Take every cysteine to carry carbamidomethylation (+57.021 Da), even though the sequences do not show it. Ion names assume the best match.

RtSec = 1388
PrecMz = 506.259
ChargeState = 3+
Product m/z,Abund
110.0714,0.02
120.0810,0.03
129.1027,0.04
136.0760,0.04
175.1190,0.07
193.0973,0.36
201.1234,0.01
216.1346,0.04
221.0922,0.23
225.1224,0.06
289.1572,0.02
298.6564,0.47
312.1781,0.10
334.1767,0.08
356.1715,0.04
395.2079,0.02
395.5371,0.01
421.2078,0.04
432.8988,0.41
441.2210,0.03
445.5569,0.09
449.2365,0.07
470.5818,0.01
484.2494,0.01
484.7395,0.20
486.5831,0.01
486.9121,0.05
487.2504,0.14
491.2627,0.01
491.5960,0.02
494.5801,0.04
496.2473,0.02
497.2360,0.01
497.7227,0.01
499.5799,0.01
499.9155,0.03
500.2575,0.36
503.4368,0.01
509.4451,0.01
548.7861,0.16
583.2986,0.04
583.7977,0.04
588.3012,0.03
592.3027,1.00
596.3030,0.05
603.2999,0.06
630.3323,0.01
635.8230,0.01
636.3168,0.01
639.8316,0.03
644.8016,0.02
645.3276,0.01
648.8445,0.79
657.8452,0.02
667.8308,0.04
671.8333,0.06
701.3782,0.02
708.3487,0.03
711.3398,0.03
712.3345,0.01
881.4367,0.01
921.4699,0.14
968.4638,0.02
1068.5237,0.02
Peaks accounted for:
* 175.12 = y(1) +R
* 312.18 = y(2) +H
* 449.24 = y(3) +H
* 225.12 = y(3) 2+
* 596.30 = y(4) +F
* 298.66 = y(4) 2+
* 711.34 = y(5) +D
* 356.17 = y(5) 2+
* 881.44 = y(7) +GL
* 441.22 = y(7) 2+
* 968.46 = y(8) +S
* 484.74 = y(8) 2+
* 548.79 = y(9) 2+ +K
* 592.30 = y(10) 2+ +S
* 648.84 = y(11) 2+ +I
* 432.90 = y(11) 3+
* 487.25 = y(12) 3+ +Y
* 221.09 = b(2) +GY
* 334.18 = b(3) +I
* 421.21 = b(4) +S
* 921.47 = b(9)
* 603.30 = b(11) 2+ +FH
* 671.83 = b(12) 2+ +H
* 583.30 = y(10)-H2O 2+
* 395.21 = b(8)-NH3 2+
* 193.10 = a(2)
* 500.26 = p-H2O 3+
* 201.12 = int. IS
* 216.13 = int. SK
* 110.07 = imm. H
* 120.08 = imm. F
* 136.08 = imm. Y
* 583.80 = y(10)-H2O 2+ M+1
Peptide matches:
* GYISKSGLDFHHR 99%
Formula: C68H101N21O19
Bond coverage: 11 of 12
Measured neutral mass: 1515.755 Da
Residues the ladder does not order: G7-L8

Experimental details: Fragmentation = HCD. No biological sample was used; the peptides were synthesised.